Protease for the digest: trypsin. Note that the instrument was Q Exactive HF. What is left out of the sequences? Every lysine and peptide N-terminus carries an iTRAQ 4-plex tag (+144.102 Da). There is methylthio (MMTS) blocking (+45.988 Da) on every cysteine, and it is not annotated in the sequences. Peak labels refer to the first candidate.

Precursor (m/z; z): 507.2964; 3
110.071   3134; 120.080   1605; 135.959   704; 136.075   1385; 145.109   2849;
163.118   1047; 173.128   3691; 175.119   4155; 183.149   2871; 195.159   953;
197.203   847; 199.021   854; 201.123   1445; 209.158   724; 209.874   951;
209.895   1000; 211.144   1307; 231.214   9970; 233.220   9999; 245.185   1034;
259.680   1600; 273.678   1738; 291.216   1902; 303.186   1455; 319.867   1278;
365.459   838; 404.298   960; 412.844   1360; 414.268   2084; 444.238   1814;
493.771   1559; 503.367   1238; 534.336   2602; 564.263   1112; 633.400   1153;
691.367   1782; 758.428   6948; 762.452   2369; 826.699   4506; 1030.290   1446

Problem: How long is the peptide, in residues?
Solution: The peptide has 10 residues.

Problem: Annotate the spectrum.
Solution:
m/z 758.43: b4
m/z 175.12: y1
m/z 145.11: tag ion
m/z 534.34: y4
m/z 762.45: y6
m/z 444.24: b5^2
m/z 273.68: b2^2
m/z 120.08: imm. F
m/z 493.77: b6^2
m/z 633.40: y5
m/z 209.16: b1^2

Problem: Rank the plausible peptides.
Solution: KEPDEVVIFR
ID confidence: 99%

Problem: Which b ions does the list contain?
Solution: b1, b2, b4, b5 and b6.

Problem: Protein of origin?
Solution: AMP deaminase (TRITD_1Av1G144180, A0A9R0QAJ3, Triticum turgidum), residues 443 to 452; number of other genes with the same peptide: 9.